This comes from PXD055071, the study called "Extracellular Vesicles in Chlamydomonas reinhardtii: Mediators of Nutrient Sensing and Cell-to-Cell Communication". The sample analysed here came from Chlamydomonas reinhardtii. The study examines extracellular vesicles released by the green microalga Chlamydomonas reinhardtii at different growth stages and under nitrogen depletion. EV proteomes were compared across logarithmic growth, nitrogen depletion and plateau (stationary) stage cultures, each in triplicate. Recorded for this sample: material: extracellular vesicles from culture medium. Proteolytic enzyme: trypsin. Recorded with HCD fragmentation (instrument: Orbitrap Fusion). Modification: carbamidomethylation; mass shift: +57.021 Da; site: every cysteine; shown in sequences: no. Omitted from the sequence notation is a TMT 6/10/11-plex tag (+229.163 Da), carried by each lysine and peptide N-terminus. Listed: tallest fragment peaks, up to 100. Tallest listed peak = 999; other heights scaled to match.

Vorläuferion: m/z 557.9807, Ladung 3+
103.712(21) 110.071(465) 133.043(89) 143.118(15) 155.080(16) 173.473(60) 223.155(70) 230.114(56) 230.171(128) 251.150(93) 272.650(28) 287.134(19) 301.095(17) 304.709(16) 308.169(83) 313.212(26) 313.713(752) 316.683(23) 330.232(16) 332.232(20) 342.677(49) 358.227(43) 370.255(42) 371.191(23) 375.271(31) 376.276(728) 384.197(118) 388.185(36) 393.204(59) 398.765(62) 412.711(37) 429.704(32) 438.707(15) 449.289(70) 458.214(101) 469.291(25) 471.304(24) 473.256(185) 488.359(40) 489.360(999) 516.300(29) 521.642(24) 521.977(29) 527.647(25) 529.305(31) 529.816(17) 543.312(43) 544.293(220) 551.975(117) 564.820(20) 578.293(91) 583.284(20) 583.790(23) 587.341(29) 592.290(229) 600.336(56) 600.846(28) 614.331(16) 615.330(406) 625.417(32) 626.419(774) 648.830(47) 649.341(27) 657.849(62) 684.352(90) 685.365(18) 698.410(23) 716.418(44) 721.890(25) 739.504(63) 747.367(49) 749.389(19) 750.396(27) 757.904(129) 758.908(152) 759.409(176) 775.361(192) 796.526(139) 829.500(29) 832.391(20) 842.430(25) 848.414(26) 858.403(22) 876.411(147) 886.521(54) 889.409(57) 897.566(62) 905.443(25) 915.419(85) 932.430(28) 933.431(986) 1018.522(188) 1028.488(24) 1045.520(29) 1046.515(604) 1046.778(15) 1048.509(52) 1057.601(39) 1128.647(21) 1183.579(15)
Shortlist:
#1 QDAACTGIHLK (secure)
PTMs: only the fixed ones
Calculated monoisotopic mass: 1670.9180 Da
Precursor mass error: +1.4 ppm
Explained intensity: 78%
Backbone bonds with an ion: 10 of 10
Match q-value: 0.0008
Source protein: Peptidase M11 gametolysin domain-containing protein (CHLRE_09g396772v5, A0A2K3DEM9)
Residues: 46-56
Taxon: Chlamydomonas reinhardtii
Measured neutral mass: 1670.920 Da
What each peak is:
H immonium	110.071
C(cam) immonium	133.043
IH-CO internal	223.155
intact tag	230.171
IH internal	251.150
y_3 2+	313.713
a_1	330.232
b_1	358.227
y_4 2+	370.255
y_1	376.276
y_5 2+	398.765
y_6 2+	449.289
b_2	473.256
y_2	489.360
a_3	516.300
y_7 2+	529.305
b_3	544.293
parent-H2O 3+	551.975
y_8 2+	564.820
b_9-H2O 2+	583.284
b_9-H2O 2+ M+1	583.790
b_9 2+	592.290
y_9 2+	600.336
b_4	615.330
y_3	626.419
b_10 2+	648.830
y_10-NH3 2+	649.341
y_10 2+	657.849
y_4	739.504
a_5	747.367
b_5	775.361
y_5	796.526
a_6	848.414
b_6-H2O	858.403
b_6	876.411
y_6	897.566
b_7-H2O	915.419
b_7	933.431
a_8	1018.522
b_8	1046.515
y_7	1057.601
y_8	1128.647
b_9	1183.579